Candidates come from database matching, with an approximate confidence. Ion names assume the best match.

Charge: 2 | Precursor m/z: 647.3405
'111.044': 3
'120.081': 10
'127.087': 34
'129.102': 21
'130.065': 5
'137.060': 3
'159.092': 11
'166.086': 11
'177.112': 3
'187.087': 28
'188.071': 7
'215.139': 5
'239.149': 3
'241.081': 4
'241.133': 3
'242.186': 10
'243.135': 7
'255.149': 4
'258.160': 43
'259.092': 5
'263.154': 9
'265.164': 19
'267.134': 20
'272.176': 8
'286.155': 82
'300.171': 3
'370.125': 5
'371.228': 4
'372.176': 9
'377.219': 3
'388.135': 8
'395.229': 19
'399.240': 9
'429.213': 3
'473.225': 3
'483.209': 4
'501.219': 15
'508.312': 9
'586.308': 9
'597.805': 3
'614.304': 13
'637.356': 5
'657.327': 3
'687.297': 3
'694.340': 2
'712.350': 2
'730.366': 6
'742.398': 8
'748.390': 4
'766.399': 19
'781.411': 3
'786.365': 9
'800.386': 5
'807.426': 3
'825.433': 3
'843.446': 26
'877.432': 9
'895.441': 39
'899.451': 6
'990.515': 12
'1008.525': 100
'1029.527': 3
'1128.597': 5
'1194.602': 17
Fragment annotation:
  166.086 y1 +F
  267.134 y2 +T
  395.229 y3 +K
  508.312 y4 +L
  637.356 y5 +E
  766.399 y6 +E
  895.441 y7 +E
  1008.525 y8 +L
  1194.602 y9 +W
  597.805 y9²⁺
  286.155 b2 +VW
  399.240 b3 +L
  657.327 b5 +EE
  786.365 b6 +E
  899.451 b7 +L
  1128.597 b9 +KT
  377.219 y3-H2O
  748.390 y6-H2O
  877.432 y7-H2O
  990.515 y8-H2O
  258.160 a2
  215.139 internal LE-CO
  241.081 internal EE-H2O
  242.186 internal LK
  243.135 internal LE
  259.092 internal EE
  272.176 internal WL-CO
  300.171 internal WL
  370.125 internal EEE-H2O
  371.228 internal ELK
  372.176 internal LEE
  388.135 internal EEE
  429.213 internal WLE
  501.219 internal LEEE
  120.081 imm. F
  159.092 imm. W
Sequences that fit:
1. VWLEEELKTF [firm, 99%]
Mass error: +0.9 ppm
Bonds covered: 9 of 9
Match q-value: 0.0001
Protein: ATP-binding cassette sub-family F member 2 (ABCF2, Q9UG63)
Position in protein: 265-274
Organism: Homo sapiens
Precursor neutral mass: 1292.666 Da
Order not shown by the fragments: none

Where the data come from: The specimen is from Homo sapiens. Experimental condition: material: primary tumor tissue (sigmoid colon); clinical group: colon adenocarcinoma; extract: HLA class I peptides (W6/32 immunoprecipitation). Keep in mind that nobody digested this sample with a protease before measuring it. MS instrument: Orbitrap Ascend.